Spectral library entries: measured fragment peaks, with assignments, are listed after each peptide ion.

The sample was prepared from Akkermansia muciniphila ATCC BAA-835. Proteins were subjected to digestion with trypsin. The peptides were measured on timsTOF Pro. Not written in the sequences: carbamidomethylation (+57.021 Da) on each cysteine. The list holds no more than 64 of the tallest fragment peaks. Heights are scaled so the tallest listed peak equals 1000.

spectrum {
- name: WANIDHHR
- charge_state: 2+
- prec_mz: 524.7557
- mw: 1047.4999
mz	Rel. Int.	Annotation
246.183	32
252.144	37
258.105	35
290.143	30
312.179	74	y_2
318.179	30
326.133	66
355.141	129	b_3-NH3
379.673	40
387.199	84	y_6-H2O^2
400.265	32
410.208	28
410.669	32
423.218	57
430.204	64
431.181	28
431.715	141	y_7^2
437.696	30	b_7^2
449.235	209	y_3
457.250	58
457.729	31
458.748	32
460.203	28
486.458	34
489.863	37
494.203	388
507.227	162
507.757	48
515.753	45	prec-H2O^2
516.243	325	prec-NH3^2
526.805	30
546.257	29	y_4-H2O
547.239	35	y_4-NH3
564.257	159	y_4
566.236	28
574.253	28
575.249	39
583.266	48
593.266	400
600.280	75	b_5
636.303	31
657.261	923
677.345	246	y_5
720.308	37	b_6-NH3
737.330	30	b_6
752.389	38
756.328	470
772.392	43
774.354	93	y_6-NH3
781.396	95
791.388	601	y_6
792.355	29
820.328	688
851.327	29
855.395	62
857.370	34	b_7-NH3
862.429	254	y_7
873.385	133
900.423	36
919.373	36
919.396	35
996.447	30
1031.482	723
1048.504	1000	prec
}
Est. probability: 99%

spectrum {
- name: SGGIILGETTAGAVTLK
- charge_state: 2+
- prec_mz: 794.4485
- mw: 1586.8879
mz	Rel. Int.	Annotation
197.129	39
202.091	44
227.170	55
260.200	55	y_2
287.171	1000	a_4
297.158	42	b_4-H2O
315.166	762	b_4
316.161	47
329.144	36
361.243	207	y_3
383.231	139
385.239	31
387.184	40
400.254	399	a_5
410.238	124	b_5-H2O
428.252	941	b_5
431.253	34	y_9^2
457.277	42
460.312	153	y_4
483.259	36
485.270	50
495.331	48
496.313	129
498.772	31
501.257	49
513.336	373	y_5-H2O
523.322	107	b_6-H2O
541.335	458	b_6
570.354	37	y_6-H2O
572.822	31
580.303	33
580.331	67
586.315	64
588.370	318	y_6
598.354	86	b_7
614.306	38
629.869	35
651.310	33
659.389	173
659.406	231	y_7
669.323	41
687.313	44
699.394	52
701.354	40
715.362	30
727.399	61	b_8
760.455	262	y_8
799.417	68
828.445	84	b_9
861.502	438	y_9
865.432	32
901.456	47
911.481	57	b_10-H2O
972.546	33	y_10-H2O
990.546	224	y_10
1029.551	61	y_11-H2O
1047.565	753	y_11
1129.637	35
1160.658	288	y_12
1161.637	52
1227.647	35	b_14
1273.737	217	y_13
1569.877	70
1587.891	190	prec
}
Est. probability: 99%